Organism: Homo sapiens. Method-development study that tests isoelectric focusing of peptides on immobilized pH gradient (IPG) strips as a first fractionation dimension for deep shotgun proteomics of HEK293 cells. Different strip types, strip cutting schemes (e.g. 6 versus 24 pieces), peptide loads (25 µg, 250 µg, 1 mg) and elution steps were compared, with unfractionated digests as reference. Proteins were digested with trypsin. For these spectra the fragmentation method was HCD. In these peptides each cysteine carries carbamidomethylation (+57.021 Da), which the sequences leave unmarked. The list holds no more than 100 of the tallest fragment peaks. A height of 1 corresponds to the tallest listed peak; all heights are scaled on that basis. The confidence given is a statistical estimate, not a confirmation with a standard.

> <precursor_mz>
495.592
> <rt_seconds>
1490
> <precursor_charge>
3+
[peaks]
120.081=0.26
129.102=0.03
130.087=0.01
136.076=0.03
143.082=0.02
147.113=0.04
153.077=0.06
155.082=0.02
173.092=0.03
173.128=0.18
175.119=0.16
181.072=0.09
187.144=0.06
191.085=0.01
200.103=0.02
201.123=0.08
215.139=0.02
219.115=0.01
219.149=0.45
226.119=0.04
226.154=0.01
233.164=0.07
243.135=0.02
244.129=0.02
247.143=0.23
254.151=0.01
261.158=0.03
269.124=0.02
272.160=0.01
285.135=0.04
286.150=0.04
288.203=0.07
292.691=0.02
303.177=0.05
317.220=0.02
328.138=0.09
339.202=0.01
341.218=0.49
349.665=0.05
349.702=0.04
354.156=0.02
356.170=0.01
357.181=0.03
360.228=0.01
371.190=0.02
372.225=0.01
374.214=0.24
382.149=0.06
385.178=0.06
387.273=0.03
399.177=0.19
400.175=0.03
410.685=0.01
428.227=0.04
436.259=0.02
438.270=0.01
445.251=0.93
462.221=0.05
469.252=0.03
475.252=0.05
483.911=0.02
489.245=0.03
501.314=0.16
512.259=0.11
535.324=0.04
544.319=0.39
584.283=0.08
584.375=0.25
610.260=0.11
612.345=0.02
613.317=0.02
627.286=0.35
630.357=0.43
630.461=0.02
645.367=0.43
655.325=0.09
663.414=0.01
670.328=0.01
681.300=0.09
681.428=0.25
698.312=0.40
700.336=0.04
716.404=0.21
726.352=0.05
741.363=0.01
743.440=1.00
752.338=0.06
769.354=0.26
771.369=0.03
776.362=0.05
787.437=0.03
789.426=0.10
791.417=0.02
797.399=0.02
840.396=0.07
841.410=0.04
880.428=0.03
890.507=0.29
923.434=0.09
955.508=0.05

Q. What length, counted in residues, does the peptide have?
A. It contains 14 residues.

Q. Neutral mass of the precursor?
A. 1483.754 Da, the result of (m/z minus 1.00728) times 3.

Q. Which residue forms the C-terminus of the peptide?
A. Arginine (R).

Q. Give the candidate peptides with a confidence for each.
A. (carb)-HFALDAAATVAAQR
Confidence: 99%
Other contenders: none close

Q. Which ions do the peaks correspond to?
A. 120.081 [immonium F] | 143.082 [AA internal] | 153.077 [a1] | 155.082 [AT-H2O internal] | 173.092 [AT internal] | 173.128 [TV-CO internal] | 175.119 [y1] | 181.072 [b1] | 191.085 [b3-H2O++] | 200.103 [AQ internal] | 201.123 [TV internal] | 226.119 [AAT-H2O internal] | 244.129 [AAT internal] | 254.151 [ATV-H2O internal] | 272.160 [ATV internal] | 286.150 [y2-NH3] | 303.177 [y2] | 328.138 [b2] | 349.665 [b6++] | 349.702 [y7-H2O++] | 371.190 [ALDA internal] | 374.214 [y3] | 399.177 [b3] | 428.227 [y4-NH3] | 445.251 [y4] | 462.221 [b9-H2O++] | 512.259 [b4] | 544.319 [y5] | 627.286 [b5] | 645.367 [y6] | 716.404 [y7] | 741.363 [a7] | 769.354 [b7] | 787.437 [y8] | 840.396 [b8] | 923.434 [b9-H2O]

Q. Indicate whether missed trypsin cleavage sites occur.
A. None.